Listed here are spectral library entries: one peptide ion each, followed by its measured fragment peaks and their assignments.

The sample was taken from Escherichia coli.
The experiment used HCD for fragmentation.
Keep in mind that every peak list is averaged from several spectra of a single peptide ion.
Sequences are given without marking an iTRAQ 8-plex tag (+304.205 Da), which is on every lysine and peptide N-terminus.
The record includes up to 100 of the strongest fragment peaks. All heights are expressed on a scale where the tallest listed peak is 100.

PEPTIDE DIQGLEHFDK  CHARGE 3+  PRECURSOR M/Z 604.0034
	101.072 : 9 (imm(Q))
	101.089 : 2
	102.056 : 11 (imm(E))
	104.054 : 3
	110.072 : 100 (imm(H))
	129.067 : 2
	129.103 : 4
	130.066 : 5
	131.090 : 9
	136.077 : 6
	139.088 : 10
	141.094 : 7
	141.103 : 7
	143.101 : 14
	143.111 : 3
	145.101 : 16
	145.111 : 8
	147.110 : 13
	149.118 : 9
	153.109 : 5
	157.098 : 8
	158.082 : 4
	158.094 : 3
	159.093 : 6
	159.105 : 5
	160.089 : 4
	161.112 : 9
	162.096 : 4
	162.115 : 11
	163.099 : 21
	163.112 : 11
	165.119 : 8
	166.103 : 18
	175.121 : 12
	176.116 : 2
	187.091 : 2
	187.128 : 2
	188.112 : 4
	199.109 : 3
	201.185 : 41
	203.185 : 11
	205.192 : 13
	215.122 : 2
	219.195 : 31
	221.105 : 6
	221.196 : 8
	223.203 : 10
	229.119 : 3
	233.133 : 3
	242.079 : 5
	249.100 : 5
	257.141 : 5
	259.095 : 14
	261.102 : 5
	267.111 : 5
	285.137 : 5
	304.227 : 3
	305.212 : 18 (cleaved tag)
	323.222 : 8
	359.707 : 4
	362.234 : 3
	373.174 : 3
	376.250 : 10
	386.745 : 12
	400.165 : 2 (internal-HFD)
	404.281 : 4
	418.297 : 7
	419.242 : 2
	420.240 : 39 (b1)
	425.741 : 9 (y4(2+))
	440.282 : 6
	451.319 : 31 (y1)
	463.289 : 4
	475.318 : 4
	489.334 : 5
	491.289 : 4
	505.331 : 3 (a2)
	508.338 : 3
	522.358 : 4
	532.341 : 4
	533.327 : 12 (b2)
	535.303 : 3
	549.302 : 5 (b7(2+))
	562.357 : 3
	564.404 : 2
	566.348 : 15 (y2)
	637.371 : 6
	661.385 : 8 (b3)
	680.348 : 2 (b9(2+))
	713.418 : 15 (y3)
	718.403 : 20 (b4)
	753.404 : 4
	753.909 : 5
	803.496 : 6 (a5)
	825.952 : 2
	831.492 : 10 (b5)
	850.478 : 5 (y4)
	904.618 : 5
	932.542 : 3 (a6)
	960.535 : 16 (b6)
Posterior probability: 0.99

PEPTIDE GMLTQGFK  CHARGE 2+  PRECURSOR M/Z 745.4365
	101.072 : 7 (imm(Q))
	101.089 : 5
	102.056 : 2
	103.089 : 4
	104.054 : 7 (imm(M))
	105.096 : 5
	110.072 : 22
	129.103 : 6
	130.087 : 3
	131.742 : 2
	136.077 : 10
	139.088 : 18
	141.094 : 15
	141.104 : 13
	143.101 : 27
	143.110 : 8
	145.101 : 25
	145.111 : 19
	147.110 : 23
	149.118 : 20
	155.083 : 3
	157.098 : 11
	158.083 : 7
	158.094 : 7
	159.105 : 8
	160.089 : 10
	161.112 : 14
	162.095 : 12
	163.099 : 24
	163.112 : 17
	165.119 : 12
	166.089 : 2
	166.103 : 46
	169.135 : 3
	170.102 : 3
	172.109 : 2
	175.120 : 26
	176.116 : 4
	177.104 : 2
	183.115 : 3
	187.128 : 6
	188.112 : 9
	197.130 : 2
	201.185 : 100
	203.185 : 29
	205.192 : 39
	215.122 : 4
	219.195 : 59
	221.196 : 19
	223.202 : 22
	226.120 : 4
	230.115 : 5
	233.133 : 7
	249.054 : 5
	259.095 : 21
	261.103 : 6
	271.180 : 4
	304.229 : 2
	305.212 : 24 (cleaved tag)
	323.222 : 11
	362.233 : 48 (b1)
	376.249 : 4
	417.278 : 2
	418.298 : 5
	451.319 : 37 (y1)
	465.282 : 21 (a2)
	493.275 : 48 (b2)
	578.369 : 10 (a3)
	598.391 : 5 (y2)
	606.361 : 27 (b3)
	655.410 : 15 (y3)
	663.393 : 3
	689.397 : 10 (b4-H2O)
	707.409 : 10 (b4)
	724.440 : 3
	766.451 : 4 (y4-NH3)
	783.477 : 6 (y4)
	817.457 : 4 (b5-H2O)
	835.470 : 11 (b5)
	874.475 : 2 (b6-H2O)
	884.519 : 10 (y5)
	891.520 : 3
	892.490 : 12 (b6)
	997.607 : 6 (y6)
	1011.569 : 5 (a7)
	1039.561 : 8 (b7)
	1056.581 : 2
	1057.580 : 4
	1168.644 : 5
	1183.661 : 2
	1184.667 : 5
	1185.667 : 44
	1269.676 : 3
	1271.697 : 11
	1328.753 : 2
	1329.758 : 4
	1343.763 : 5
	1345.772 : 5
	1347.770 : 6
	1349.778 : 5
Posterior probability: 0.99

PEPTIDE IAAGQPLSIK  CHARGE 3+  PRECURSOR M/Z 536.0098
	101.072 : 24 (imm(Q))
	102.056 : 14
	129.067 : 23
	129.103 : 7
	130.087 : 4
	139.088 : 11
	141.067 : 4
	141.094 : 8
	141.103 : 9
	143.083 : 8
	143.101 : 16
	143.110 : 5
	145.100 : 25
	145.111 : 11
	146.094 : 6
	147.109 : 16
	149.117 : 12
	153.109 : 11
	157.098 : 4
	161.112 : 4
	163.112 : 6
	165.119 : 3
	166.103 : 4
	167.057 : 5
	169.062 : 3
	170.046 : 4
	173.130 : 14
	175.120 : 5
	181.098 : 4
	183.150 : 59
	186.089 : 21
	187.073 : 6
	195.078 : 4
	197.130 : 3
	200.104 : 4 (internal-AAG)
	201.125 : 7
	201.185 : 50
	203.185 : 14
	205.192 : 17
	211.145 : 21
	215.122 : 7
	217.131 : 3
	219.195 : 46
	221.196 : 12
	223.202 : 15
	228.136 : 5
	233.133 : 6
	238.120 : 6
	245.171 : 6
	257.126 : 8 (internal-AGQ)
	280.167 : 16 (internal-PLS-H2O)
	280.690 : 15
	288.205 : 9
	298.178 : 17 (internal-PLS)
	299.064 : 16
	302.156 : 3
	304.229 : 3
	305.211 : 32 (cleaved tag)
	309.200 : 12
	317.714 : 4
	390.302 : 11 (a1)
	415.040 : 4
	415.240 : 4
	417.296 : 4
	418.297 : 72 (b1)
	421.756 : 4
	422.286 : 3 (y5-H2O(2+))
	431.292 : 7 (y5(2+))
	450.316 : 5
	451.318 : 100 (y1)
	483.317 : 5
	488.334 : 4
	489.335 : 67 (b2)
	522.356 : 27
	532.383 : 4 (a3)
	533.322 : 8
	540.329 : 3
	540.830 : 22
	546.356 : 3
	560.372 : 40 (b3)
	564.404 : 22 (y2)
	591.353 : 4
	604.854 : 3
	605.352 : 25
	617.394 : 27 (b4)
	633.425 : 3 (y3-H2O)
	634.421 : 20
	650.437 : 3
	651.436 : 58 (y3)
	659.376 : 6
	661.894 : 5
	690.405 : 11
	717.459 : 15 (a5)
	740.927 : 5
	744.451 : 4
	745.454 : 77 (b5)
	754.928 : 13
	764.522 : 11 (y4)
	776.448 : 3
	861.576 : 16 (y5)
Posterior probability: 0.99

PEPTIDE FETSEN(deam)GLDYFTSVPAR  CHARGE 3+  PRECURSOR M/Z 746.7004
	101.072 : 5
	102.056 : 7 (imm(E))
	110.072 : 2
	127.051 : 2
	136.063 : 1
	136.065 : 2
	136.076 : 55 (imm(Y))
	136.086 : 2
	139.087 : 7
	141.093 : 5
	141.103 : 9
	143.100 : 8
	143.111 : 2
	143.119 : 2
	145.061 : 2
	145.100 : 8
	145.111 : 6
	147.110 : 10
	149.117 : 7
	157.098 : 4
	158.082 : 4
	158.094 : 2 (y1-NH3)
	159.104 : 2
	161.111 : 4
	163.099 : 6
	163.112 : 2
	165.118 : 2
	166.102 : 15
	169.098 : 5
	171.077 : 2
	175.120 : 17 (y1)
	186.124 : 2
	187.090 : 2
	188.111 : 2
	189.089 : 2
	189.105 : 2
	201.184 : 13
	203.103 : 6
	203.185 : 3
	205.191 : 5
	213.087 : 1
	217.081 : 2
	219.194 : 16
	221.195 : 2
	223.203 : 5
	232.141 : 2
	233.093 : 1
	249.124 : 2
	251.104 : 6
	259.094 : 13
	279.099 : 2
	283.146 : 2
	305.210 : 13 (cleaved tag)
	326.185 : 15 (y3-NH3)
	343.210 : 21 (y3)
	401.169 : 3 (internal-N(deam)GLD)
	406.258 : 9
	433.253 : 5
	434.253 : 100
	442.279 : 5 (y4)
	451.319 : 5
	452.277 : 9 (b1)
	519.344 : 20
	529.315 : 18 (y5)
	534.181 : 1
	546.342 : 2
	547.338 : 66
	547.422 : 2
	553.331 : 1 (a2)
	581.322 : 11 (b2)
	630.359 : 26 (y6)
	632.431 : 15
	642.418 : 2
	659.423 : 6
	660.422 : 79
	682.377 : 7 (b3)
	703.461 : 2
	705.407 : 2
	717.439 : 8
	719.461 : 30
	728.440 : 1
	729.445 : 60
	754.396 : 2
	769.408 : 4 (b4)
	770.401 : 2 (b4 13C)
	776.445 : 2
	777.430 : 20 (y7)
	882.443 : 1
	898.439 : 8 (b5)
	923.460 : 2 (y8-NH3)
	940.497 : 9 (y8)
	975.546 : 2
	976.536 : 2
	1013.481 : 4 (b6)
	1037.502 : 2 (y9-H2O)
	1055.515 : 9 (y9)
	1070.492 : 7 (b7)
	1071.481 : 2 (b7 13C)
	1178.749 : 1
	1298.609 : 14 (b9)
Posterior probability: 0.99